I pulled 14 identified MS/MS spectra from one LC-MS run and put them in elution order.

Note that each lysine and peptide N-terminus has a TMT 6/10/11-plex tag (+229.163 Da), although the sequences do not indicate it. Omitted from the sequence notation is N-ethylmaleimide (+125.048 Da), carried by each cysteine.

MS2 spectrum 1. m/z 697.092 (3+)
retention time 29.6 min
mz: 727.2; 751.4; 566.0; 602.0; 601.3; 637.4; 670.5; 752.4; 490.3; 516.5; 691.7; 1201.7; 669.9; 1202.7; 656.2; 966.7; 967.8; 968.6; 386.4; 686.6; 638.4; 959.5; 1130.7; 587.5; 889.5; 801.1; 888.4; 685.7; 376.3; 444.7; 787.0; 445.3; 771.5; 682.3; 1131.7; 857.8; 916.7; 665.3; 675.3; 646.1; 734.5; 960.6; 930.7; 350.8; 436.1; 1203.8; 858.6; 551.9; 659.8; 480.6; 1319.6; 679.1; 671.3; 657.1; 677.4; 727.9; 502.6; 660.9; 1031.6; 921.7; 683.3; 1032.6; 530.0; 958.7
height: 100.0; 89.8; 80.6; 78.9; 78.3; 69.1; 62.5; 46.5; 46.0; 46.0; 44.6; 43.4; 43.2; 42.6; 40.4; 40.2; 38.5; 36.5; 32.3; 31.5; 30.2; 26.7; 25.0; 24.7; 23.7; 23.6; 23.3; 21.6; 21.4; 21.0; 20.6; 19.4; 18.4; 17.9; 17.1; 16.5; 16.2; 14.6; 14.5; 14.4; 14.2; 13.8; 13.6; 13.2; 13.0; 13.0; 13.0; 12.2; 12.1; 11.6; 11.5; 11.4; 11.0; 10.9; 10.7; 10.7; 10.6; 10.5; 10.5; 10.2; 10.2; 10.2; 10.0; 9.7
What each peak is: y2 (490.3) | y3 (637.4) | y4 (751.4) | y5 (888.4) | y6 (959.5) | y6++ (480.6) | y7++ (530.0) | y9++ (659.8) | b1 (587.5) | b2++ (350.8) | b3 (771.5) | b3++ (386.4) | b5 (1031.6) | b5++ (516.5) | b6 (1130.7) | b6++ (566.0) | b7 (1201.7) | b7++ (601.3) | b8++ (669.9) | b9++ (727.2) | b11++ (857.8) | y1 or y4++ (376.3) | y3 isotope (638.4) | y4 isotope (752.4) | y6 isotope (960.6) | b6 isotope (1131.7)
Interpretation: KIAPYVAHNFNK [almost certain, 99%]
Residues the ladder does not order: P4-Y5

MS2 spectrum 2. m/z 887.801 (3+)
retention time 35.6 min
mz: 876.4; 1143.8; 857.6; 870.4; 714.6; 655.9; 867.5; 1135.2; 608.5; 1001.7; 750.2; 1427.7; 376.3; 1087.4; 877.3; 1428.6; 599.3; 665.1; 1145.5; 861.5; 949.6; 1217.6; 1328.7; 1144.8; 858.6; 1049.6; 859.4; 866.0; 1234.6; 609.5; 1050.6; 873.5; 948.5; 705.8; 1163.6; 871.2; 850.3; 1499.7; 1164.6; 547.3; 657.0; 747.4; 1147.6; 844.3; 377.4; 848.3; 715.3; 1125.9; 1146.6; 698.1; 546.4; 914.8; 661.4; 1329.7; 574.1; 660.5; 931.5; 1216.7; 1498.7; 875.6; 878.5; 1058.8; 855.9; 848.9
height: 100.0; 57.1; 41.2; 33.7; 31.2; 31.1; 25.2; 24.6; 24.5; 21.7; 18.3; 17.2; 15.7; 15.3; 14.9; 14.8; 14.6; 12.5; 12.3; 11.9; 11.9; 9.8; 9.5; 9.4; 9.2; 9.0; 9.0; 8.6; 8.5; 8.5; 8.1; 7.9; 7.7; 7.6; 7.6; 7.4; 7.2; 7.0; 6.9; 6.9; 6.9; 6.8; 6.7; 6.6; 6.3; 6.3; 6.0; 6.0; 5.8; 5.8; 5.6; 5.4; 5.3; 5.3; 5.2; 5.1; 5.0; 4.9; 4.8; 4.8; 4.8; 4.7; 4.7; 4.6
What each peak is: y1 (376.3) | y3 (546.4) | y4 (660.5) | y5 (747.4) | y6 (861.5) | y7 (948.5) | y8 (1049.6) | y9 (1163.6) | y10 (1234.6) | b9++ (608.5) | b10 (1328.7) | b10++ (665.1) | b11 (1427.7) | b11++ (714.6) | b12 (1498.7) | b12++ (750.2) | b14++ (857.6) | b17++ (1001.7) | b19++ (1087.4) | b20++ (1143.8) | y7-NH3 (931.5) | y9-H2O (1145.5) | y10-H2O (1216.7) | y10-NH3 (1217.6) | b10-H2O++ (655.9) | y9 isotope (1164.6) | b10 isotope (1329.7) | b11 isotope (1428.6)
Interpretation: APDQEETNTLVANTSNSNGLK [almost certain, 99%]
Residues the ladder does not order: A1-T9

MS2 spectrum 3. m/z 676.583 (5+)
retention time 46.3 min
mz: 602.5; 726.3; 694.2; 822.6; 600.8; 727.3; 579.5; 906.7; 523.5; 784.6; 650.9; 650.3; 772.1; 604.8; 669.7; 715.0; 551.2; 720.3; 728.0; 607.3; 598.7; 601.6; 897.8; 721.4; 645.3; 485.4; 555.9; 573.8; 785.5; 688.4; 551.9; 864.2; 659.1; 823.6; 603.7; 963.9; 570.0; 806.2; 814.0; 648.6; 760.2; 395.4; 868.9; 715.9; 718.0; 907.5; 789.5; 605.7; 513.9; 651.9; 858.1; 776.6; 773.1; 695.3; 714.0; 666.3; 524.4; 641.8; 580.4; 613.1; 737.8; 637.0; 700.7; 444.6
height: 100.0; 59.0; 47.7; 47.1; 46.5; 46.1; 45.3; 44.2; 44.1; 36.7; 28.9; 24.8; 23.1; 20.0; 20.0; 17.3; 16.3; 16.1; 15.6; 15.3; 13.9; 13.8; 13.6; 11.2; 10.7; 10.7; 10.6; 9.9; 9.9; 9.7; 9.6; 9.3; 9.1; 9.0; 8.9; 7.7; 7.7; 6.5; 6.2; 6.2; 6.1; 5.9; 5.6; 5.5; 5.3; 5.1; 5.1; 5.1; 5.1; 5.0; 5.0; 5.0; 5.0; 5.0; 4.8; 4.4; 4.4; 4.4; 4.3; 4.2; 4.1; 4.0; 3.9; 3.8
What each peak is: y9++ (600.8) | y11++ (715.0) | y12++ (772.1) | y13++ (822.6) | y15++ (906.7) | y15+++ (604.8) | y18+++ (726.3) | b6++ (602.5) | b7++ (659.1) | b9++ (784.6) | b14+++ (694.2) | y21+++ or b19+++ (864.2)
Interpretation: SDKWIDIHNPATNEVVGRVPQSTK [almost certain, 99%]
Residues the ladder does not order: S1-D6, H8-N9, P10-A11, V16-K24

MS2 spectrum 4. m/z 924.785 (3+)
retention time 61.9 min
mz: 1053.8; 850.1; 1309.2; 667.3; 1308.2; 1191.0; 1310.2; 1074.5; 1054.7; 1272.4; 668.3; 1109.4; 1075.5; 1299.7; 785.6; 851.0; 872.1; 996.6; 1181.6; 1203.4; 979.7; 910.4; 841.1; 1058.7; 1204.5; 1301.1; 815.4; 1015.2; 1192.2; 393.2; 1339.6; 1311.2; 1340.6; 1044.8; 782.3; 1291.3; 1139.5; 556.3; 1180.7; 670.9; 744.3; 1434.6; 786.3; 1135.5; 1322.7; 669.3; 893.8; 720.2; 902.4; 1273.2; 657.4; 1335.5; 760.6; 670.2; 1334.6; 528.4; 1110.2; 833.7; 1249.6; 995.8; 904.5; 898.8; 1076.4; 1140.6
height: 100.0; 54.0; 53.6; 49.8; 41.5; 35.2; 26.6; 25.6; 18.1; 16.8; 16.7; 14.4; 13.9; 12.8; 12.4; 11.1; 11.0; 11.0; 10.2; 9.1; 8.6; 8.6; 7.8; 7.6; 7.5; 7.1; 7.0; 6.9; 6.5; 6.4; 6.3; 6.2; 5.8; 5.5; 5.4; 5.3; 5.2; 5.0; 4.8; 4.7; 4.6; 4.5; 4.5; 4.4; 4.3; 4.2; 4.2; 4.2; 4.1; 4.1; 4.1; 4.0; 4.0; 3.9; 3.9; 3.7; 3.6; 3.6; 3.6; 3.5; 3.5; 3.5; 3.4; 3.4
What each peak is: y4 (667.3) | y5 (782.3) | y6 (1139.5) | y8 (1339.6) | y10++ (785.6) | y11++ (850.1) | y14++ (979.7) | y15++ (1015.2) | y16++ (1058.7) | y17++ (1109.4) | y18++ (1191.0) | b1 (393.2) | b2 (556.3) | b3 (657.4) | b4 (744.3) | b5 (815.4) | b6 (902.4) | b8 (1074.5) | b9 (1203.4) | b10 (1334.6) | b15++ (1053.8) | b18++ (1299.7) | y8-NH3 (1322.7) | y18-H2O++ (1181.6) | a2 (528.4) | y4 isotope (668.3) | b8 isotope (1075.5) | y6 isotope (1140.6) | b9 isotope (1204.5) | b10 isotope (1335.5) | y8 isotope (1340.6)
Interpretation: YYTSASGDEMVSLKDYCTR [almost certain, 99%]
Residues the ladder does not order: G7-D8, S12-L13, Y16-T18

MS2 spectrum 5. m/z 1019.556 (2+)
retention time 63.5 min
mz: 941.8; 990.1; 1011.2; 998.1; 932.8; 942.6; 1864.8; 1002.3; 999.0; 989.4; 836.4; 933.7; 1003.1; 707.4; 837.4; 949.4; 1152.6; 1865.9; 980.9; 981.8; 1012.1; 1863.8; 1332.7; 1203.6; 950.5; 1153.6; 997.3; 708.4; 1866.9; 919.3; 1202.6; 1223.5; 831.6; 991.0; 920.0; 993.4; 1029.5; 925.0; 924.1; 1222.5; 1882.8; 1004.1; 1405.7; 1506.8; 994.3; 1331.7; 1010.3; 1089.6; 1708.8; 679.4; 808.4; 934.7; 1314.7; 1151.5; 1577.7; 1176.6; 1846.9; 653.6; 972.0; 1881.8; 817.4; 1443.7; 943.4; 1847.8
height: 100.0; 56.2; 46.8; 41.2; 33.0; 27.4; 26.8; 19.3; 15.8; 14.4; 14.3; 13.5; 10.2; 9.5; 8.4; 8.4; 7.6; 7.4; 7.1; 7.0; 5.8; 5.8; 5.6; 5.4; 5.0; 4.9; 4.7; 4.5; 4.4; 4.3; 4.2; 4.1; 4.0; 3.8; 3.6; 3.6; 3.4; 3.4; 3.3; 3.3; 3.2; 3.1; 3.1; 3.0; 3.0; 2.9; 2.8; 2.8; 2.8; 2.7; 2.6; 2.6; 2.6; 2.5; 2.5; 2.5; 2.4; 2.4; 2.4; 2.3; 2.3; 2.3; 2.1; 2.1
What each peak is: y10 (1089.6) | y11 (1202.6) | y12 (1331.7) | y15++ (831.6) | b4 (707.4) | b5 (836.4) | b6 (949.4) | b8 (1151.5) | b9 (1222.5) | b15 (1863.8) | b15++ (932.8) | y12-NH3 (1314.7) | y13-NH3 (1443.7) | b7-H2O (1002.3) | b11-NH3 (1405.7) | b12-NH3 (1506.8) | b13-NH3 (1577.7) | b15-NH3 (1846.9) | a4 (679.4) | a5 (808.4) | b4 isotope (708.4) | b5 isotope (837.4) | b6 isotope (950.5) | b7-H2O isotope (1003.1) | b15-NH3 isotope (1847.8)
Interpretation: FSNEEIAMATVTALRR [highly likely, 90%]
Residues the ladder does not order: S2-E4, A7-M8, T10-R15

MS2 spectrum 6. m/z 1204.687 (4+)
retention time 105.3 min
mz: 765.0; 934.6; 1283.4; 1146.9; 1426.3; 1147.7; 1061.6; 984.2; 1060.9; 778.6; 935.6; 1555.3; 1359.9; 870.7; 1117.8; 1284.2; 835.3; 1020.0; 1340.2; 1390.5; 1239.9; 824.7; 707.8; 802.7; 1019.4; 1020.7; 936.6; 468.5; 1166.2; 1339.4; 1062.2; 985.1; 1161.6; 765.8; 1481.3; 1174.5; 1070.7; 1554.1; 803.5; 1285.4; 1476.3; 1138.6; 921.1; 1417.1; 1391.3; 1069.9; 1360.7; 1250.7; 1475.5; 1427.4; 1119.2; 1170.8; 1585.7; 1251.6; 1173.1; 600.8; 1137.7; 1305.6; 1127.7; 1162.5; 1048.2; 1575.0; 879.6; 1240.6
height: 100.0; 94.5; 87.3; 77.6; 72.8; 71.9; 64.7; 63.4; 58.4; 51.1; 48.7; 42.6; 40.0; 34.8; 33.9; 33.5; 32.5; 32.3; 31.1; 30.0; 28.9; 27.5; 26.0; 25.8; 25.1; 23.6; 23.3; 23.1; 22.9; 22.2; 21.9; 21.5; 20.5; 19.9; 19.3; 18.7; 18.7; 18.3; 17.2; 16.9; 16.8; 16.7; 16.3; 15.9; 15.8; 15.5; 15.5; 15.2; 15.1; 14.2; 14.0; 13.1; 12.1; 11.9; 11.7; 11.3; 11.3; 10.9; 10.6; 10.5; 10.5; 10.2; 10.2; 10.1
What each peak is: y4++ (468.5) | y6 (1137.7) | y7 (1250.7) | y11++ (824.7) | y13++ (1060.9) | y15++ (1146.9) | y19++ (1339.4) | b3 (802.7) | b7++ (600.8) | b10++ (778.6) | b11++ (835.3) | b12++ (870.7) | b13++ (934.6) | b14++ (984.2) | b15++ (1020.0) | b17-H2O++ (1117.8) | b3 isotope (803.5) | y7 isotope (1251.6)
Interpretation: QSKPVTTPEEIAQVATISANGDKDIGNIISDAMKK [almost certain, 99%]
Residues the ladder does not order: Q1-K3, P4-T7, P8-E10, I17-N20, G21-D22, K23-D24, I25-I28, S30-D31, A32-K35

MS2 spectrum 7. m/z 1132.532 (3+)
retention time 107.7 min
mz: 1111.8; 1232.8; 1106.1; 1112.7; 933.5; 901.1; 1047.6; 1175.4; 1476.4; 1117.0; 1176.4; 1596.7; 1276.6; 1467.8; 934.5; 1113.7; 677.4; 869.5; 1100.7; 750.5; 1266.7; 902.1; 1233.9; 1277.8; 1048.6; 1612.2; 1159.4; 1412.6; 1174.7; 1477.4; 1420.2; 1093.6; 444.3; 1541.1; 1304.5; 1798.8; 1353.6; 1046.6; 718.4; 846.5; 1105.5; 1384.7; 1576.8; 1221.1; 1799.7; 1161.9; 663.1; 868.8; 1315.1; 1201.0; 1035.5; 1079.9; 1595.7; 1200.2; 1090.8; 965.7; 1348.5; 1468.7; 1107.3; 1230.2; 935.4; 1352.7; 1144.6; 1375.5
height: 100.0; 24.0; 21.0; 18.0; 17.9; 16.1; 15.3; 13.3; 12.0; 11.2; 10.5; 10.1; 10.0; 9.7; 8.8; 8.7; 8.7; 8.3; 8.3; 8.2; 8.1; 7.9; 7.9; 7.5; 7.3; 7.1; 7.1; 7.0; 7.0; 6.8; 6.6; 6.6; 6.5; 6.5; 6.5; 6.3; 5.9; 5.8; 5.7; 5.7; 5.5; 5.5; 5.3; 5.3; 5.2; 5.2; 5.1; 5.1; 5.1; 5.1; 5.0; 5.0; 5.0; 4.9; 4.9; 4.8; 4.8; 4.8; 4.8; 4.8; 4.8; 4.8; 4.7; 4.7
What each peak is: y8 (846.5) | y9 (933.5) | y10 (1046.6) | y11 (1174.7) | y14 (1595.7) | b2 (444.3) | b9 (1352.7) | b10++ (750.5) | b13++ (901.1) | b14++ (965.7) | b16++ (1111.8) | b17++ (1175.4) | y25-H2O++ (1467.8) | b19-H2O++ (1266.7) | y9 isotope (934.5)
Interpretation: VDEFPLCGHM(ox)VSDEYEQLSSEALEAAR [highly likely, 90%]
Residues the ladder does not order: V1-D2, E3-H9, V11-D13, Y15-E16, S20-R27

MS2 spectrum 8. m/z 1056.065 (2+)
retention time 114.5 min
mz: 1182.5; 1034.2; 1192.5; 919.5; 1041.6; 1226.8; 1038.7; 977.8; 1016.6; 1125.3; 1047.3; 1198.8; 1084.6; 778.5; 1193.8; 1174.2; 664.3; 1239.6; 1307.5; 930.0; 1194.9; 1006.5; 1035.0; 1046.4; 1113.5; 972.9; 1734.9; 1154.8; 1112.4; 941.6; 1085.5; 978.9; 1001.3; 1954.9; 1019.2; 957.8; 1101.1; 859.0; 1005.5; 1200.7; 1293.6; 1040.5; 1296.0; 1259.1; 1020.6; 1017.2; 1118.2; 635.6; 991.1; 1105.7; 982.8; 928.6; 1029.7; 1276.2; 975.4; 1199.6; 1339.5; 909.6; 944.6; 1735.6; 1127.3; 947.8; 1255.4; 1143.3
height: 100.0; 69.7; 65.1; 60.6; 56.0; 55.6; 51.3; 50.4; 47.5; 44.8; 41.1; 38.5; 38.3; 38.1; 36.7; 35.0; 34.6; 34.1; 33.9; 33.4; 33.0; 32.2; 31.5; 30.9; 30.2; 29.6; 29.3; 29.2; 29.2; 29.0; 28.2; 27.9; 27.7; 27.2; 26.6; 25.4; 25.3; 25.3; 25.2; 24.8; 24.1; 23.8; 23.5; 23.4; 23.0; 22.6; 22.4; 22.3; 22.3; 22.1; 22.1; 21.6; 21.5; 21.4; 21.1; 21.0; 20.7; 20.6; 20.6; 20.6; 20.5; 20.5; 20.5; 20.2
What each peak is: y5 (778.5) | y6 (1006.5) | y7 (1192.5) | y8 (1307.5) | b6 (919.5) | y4-NH3 (664.3) | p-H2O++ (1047.3)
Interpretation: SIQFVDWCPTGFK [highly likely, 90%]
Residues the ladder does not order: S1-V5, P9-K13

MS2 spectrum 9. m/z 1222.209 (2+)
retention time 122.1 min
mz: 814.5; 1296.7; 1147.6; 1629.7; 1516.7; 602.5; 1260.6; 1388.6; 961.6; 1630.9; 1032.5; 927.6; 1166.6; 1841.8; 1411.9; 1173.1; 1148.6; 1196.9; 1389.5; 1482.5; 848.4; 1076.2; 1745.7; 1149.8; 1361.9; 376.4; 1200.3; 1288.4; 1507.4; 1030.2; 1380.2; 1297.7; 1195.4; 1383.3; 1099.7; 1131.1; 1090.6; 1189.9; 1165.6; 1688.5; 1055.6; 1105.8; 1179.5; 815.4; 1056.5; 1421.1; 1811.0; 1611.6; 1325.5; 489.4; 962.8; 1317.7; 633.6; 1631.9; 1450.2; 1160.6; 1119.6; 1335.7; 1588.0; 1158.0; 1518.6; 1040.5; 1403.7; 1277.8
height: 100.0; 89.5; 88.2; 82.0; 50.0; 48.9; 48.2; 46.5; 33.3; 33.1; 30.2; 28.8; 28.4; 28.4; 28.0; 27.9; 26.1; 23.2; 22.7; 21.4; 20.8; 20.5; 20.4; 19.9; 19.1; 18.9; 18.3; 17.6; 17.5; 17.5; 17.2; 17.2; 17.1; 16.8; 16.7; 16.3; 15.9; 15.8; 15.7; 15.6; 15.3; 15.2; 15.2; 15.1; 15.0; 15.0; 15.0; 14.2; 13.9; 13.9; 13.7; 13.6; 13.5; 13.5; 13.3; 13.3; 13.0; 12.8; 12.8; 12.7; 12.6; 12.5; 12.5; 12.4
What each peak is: y1 (376.4) | y2 (489.4) | y3 (602.5) | y5 (814.5) | y6 (927.6) | y7 (1055.6) | y9 (1296.7) | y10 (1411.9) | y14 (1811.0) | b5 (848.4) | b6 (961.6) | b7 (1032.5) | b8 (1147.6) | b9 (1260.6) | b10 (1388.6) | b11 (1516.7) | b12 (1629.7) | b14 (1841.8) | y8-H2O (1165.6) | y8-NH3 (1166.6) | a8 (1119.6) | y5 isotope (815.4) | b6 isotope (962.8) | b8 isotope (1148.6) | y9 isotope (1297.7) | b10 isotope (1389.5) | b12 isotope (1630.9)
Interpretation: QFQSQLADLQQLPDILK [almost certain, 99%]
Residues the ladder does not order: Q1-Q3, S4-Q5, P13-D14

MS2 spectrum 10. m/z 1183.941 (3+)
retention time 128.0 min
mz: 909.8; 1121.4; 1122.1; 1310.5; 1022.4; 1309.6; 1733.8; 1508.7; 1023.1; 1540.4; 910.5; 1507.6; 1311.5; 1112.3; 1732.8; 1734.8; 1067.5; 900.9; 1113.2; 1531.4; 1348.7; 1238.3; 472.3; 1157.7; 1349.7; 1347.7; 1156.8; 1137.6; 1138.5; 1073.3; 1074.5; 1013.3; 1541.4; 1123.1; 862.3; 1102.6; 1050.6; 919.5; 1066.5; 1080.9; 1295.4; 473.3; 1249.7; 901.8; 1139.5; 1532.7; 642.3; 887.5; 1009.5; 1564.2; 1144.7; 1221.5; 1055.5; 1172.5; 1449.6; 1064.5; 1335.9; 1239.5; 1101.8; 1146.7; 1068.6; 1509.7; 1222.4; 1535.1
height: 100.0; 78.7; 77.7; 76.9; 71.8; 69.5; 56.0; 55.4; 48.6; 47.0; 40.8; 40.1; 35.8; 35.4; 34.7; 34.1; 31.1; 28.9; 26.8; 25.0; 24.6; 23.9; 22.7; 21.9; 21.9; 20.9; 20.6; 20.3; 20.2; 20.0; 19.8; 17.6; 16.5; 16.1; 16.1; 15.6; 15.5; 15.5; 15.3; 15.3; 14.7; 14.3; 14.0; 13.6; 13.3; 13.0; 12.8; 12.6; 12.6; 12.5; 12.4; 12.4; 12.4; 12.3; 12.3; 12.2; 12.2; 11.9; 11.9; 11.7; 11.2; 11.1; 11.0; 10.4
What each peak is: y4 (472.3) | y6 (642.3) | y8 (862.3) | y9 (1009.5) | y10 (1066.5) | y13 (1347.7) | y19++ (909.8) | y21++ (1022.4) | y23++ (1121.4) | y24++ (1156.8) | b5 (887.5) | b6 (1050.6) | b9 (1309.6) | b11 (1507.6) | b13 (1732.8) | b17++ (1023.1) | b24-H2O++ (1335.9) | y11 or b7 (1137.6)
Interpretation: LFSYM(ox)YSTAPTPQPGTGGTPLAGFGYGLPISR [highly likely, 90%]
Residues the ladder does not order: L1-M5, S7-T8, P10-T11, P12-Q13, P14-G17, G18-T19, P20-A22, G25-Y26, G27-L28, P29-R32

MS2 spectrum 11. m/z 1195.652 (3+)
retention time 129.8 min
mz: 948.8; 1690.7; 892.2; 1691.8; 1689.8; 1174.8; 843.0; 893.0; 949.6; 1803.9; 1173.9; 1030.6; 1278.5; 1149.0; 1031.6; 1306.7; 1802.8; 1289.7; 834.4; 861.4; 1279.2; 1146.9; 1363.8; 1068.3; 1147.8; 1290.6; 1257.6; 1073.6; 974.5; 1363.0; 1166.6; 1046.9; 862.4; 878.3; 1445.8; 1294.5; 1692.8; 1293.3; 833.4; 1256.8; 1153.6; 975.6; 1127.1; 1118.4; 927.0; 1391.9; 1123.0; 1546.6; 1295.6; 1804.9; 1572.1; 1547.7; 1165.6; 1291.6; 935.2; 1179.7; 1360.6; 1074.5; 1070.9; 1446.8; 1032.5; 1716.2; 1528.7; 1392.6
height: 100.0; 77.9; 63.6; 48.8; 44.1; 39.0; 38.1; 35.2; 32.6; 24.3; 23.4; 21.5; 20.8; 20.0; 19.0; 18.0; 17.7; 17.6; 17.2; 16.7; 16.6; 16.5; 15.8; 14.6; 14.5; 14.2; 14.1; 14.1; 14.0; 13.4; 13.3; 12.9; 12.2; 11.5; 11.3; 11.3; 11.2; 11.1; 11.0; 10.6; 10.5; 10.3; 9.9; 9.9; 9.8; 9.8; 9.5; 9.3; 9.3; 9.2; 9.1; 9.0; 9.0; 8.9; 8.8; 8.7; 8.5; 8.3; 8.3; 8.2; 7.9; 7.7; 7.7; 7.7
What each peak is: y5 (861.4) | y6 (974.5) | y7 (1073.6) | y13 (1689.8) | y14 (1802.8) | y17++ (1070.9) | y19++ (1149.0) | y22++ (1278.5) | y24++ (1392.6) | b8 (1030.6) | b11 (1289.7) | b13 (1445.8) | b16++ (892.2) | b17++ (948.8) | b19++ (1046.9) | b21++ (1146.9) | b23++ (1256.8) | b25++ (1363.0) | b14-H2O (1528.7) | b10 or b22++ (1174.8) | y6 isotope (975.6) | y7 isotope (1074.5) | b11 isotope (1290.6) | b13 isotope (1446.8) | y14 isotope (1803.9)
Interpretation: TLTGTVIDSGDGVTHVIPVAEGYVIGSCIK [highly likely, 90%]
Residues the ladder does not order: T1-V6, I7-D8, S9-D11, G12-V13, T14-V16, P18-V19, A20-E21, G22-Y23, G26-K30

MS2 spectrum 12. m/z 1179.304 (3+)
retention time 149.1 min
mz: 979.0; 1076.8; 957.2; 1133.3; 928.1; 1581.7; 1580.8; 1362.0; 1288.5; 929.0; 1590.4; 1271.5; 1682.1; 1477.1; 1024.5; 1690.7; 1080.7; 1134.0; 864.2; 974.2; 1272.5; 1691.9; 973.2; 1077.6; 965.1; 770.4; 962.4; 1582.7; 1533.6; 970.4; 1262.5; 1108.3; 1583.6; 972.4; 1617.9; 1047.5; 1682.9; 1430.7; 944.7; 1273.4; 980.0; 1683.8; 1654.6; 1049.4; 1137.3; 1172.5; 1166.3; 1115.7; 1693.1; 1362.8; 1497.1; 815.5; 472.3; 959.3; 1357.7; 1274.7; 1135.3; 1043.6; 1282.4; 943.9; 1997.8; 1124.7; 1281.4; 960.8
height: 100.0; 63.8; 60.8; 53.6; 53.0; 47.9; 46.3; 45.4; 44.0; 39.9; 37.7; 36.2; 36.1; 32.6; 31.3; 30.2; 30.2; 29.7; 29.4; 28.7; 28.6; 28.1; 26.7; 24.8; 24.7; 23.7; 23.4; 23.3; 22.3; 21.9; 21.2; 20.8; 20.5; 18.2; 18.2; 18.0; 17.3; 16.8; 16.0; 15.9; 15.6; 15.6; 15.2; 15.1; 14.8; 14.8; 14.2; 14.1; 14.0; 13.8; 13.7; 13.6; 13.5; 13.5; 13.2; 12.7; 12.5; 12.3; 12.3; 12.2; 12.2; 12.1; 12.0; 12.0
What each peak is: y7 (957.2) | y10 (1172.5) | y11 (1271.5) | y14 (1580.8) | y17++ (970.4) | b2 (472.3) | b5 (815.5) | b6 (962.4) | b9++ (770.4) | b12++ (928.1) | b13++ (979.0) | b15++ (1076.8) | b16++ (1133.3) | y11 isotope (1272.5) | y14 isotope (1581.7)
Interpretation: ELLTEFGYKGEETPVIVGSALCALEQR [highly likely, 90%]
Residues the ladder does not order: E1-L2, L3-E5, G7-K9, P14-V15, G18-A20, L21-R27

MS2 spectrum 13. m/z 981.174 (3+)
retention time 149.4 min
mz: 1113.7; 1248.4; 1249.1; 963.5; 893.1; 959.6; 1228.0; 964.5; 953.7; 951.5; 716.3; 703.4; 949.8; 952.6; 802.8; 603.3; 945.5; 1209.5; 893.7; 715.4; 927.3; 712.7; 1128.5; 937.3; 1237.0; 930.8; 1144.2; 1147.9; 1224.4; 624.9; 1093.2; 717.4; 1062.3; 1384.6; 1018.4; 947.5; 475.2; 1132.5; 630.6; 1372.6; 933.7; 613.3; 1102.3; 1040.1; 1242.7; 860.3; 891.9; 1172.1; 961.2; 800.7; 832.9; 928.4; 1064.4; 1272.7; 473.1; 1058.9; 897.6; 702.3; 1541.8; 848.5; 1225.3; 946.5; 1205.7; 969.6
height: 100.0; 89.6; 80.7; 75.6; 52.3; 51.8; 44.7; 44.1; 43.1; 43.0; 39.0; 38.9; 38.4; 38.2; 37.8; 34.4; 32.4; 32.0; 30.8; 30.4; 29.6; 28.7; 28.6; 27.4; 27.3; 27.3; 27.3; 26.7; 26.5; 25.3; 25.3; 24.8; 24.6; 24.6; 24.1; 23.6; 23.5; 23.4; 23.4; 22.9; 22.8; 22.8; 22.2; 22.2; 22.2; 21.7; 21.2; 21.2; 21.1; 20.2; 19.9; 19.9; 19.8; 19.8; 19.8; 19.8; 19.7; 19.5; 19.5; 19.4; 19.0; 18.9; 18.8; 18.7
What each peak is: y3 (475.2) | y4 (603.3) | y5 (716.3) | y9 (1272.7) | b10 (1242.7) | b13 (1541.8) | b15++ (949.8) | b18++ (1113.7) | b22++ (1384.6)
Interpretation: VLILDEATSALDAQCEQALQNWR [highly likely, 90%]
Residues the ladder does not order: V1-A10, L11-A13, E16-A18, N21-W22

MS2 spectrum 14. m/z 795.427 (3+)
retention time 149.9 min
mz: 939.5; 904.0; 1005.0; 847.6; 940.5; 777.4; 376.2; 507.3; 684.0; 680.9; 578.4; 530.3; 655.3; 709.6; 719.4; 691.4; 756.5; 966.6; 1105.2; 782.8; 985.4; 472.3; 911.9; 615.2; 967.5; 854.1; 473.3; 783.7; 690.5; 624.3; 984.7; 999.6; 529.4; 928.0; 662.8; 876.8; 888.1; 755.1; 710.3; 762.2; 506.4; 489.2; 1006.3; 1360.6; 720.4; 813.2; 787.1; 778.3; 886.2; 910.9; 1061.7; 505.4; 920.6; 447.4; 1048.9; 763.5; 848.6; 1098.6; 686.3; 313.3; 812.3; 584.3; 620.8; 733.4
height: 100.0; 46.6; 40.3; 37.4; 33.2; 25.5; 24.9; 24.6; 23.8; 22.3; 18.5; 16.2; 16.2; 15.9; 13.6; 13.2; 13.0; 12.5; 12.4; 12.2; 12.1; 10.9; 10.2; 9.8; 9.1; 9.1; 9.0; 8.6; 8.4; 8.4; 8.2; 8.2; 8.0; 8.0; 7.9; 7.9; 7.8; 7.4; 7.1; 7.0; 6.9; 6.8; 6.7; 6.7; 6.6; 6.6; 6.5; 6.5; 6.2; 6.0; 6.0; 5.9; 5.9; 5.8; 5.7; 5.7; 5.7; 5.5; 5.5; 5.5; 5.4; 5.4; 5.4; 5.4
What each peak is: y1 (376.2) | y2 (507.3) | y3 (578.4) | y4 (691.4) | y6 (967.5) | y14++ (920.6) | b9++ (624.3) | b10 (1360.6) | b10++ (680.9) | b11++ (709.6) | b12++ (782.8) | b13++ (847.6) | b14++ (904.0) | b15++ (939.5) | b16++ (1005.0) | y2-H2O (489.2) | b9-H2O++ (615.2)
Interpretation: AFPANAACFLGFEIAMK [highly likely, 90%]
Residues the ladder does not order: A1-P3, A4-F9

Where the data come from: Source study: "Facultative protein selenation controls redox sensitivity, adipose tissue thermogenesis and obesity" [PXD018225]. The sample was obtained from Mus musculus. The digesting enzyme was trypsin. MS2 spectra: CID, acquired on LTQ Orbitrap Velos. Fragment m/z values are accurate only to about 0.5.